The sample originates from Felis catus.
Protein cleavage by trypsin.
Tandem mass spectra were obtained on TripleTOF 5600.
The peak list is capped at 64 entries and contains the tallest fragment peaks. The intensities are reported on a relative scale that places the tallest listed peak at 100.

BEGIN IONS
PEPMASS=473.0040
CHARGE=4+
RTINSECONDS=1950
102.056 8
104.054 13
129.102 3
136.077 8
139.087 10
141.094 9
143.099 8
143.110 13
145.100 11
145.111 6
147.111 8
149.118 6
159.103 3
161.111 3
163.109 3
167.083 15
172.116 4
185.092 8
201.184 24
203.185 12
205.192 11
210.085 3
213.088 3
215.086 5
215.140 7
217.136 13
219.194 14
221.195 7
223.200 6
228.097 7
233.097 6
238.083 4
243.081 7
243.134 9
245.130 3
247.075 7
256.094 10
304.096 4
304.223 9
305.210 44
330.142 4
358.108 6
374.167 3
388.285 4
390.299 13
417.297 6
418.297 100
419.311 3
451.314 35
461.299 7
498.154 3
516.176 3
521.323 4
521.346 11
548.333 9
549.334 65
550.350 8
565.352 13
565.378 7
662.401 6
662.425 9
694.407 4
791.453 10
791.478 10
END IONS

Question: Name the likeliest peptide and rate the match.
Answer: [+304.2054]-LMIEMDGTENK[+304.2054] (high, 99%)

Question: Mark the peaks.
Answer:
102.056	Imm-E
104.054	Imm-M
217.136	internal MI-28
243.134	internal IE
245.130	internal MI
247.075	internal MD
304.096	internal MDG
305.210	intact tag
390.299	a1
418.297	b1
451.314	y1
521.346	a2
548.333	y2-17
549.334	b2
565.352	y2
662.425	b3
694.407	y3
791.453	b4

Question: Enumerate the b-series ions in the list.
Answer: b1, b2, b3 and b4.

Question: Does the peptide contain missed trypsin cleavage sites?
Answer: None present.

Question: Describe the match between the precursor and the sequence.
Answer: That is an error of -1.4 ppm, since the calculated m/z is 473.0047.

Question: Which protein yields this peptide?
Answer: phosphopyruvate hydratase (ENO1, A0ABI8AHC4), residues 93 to 103.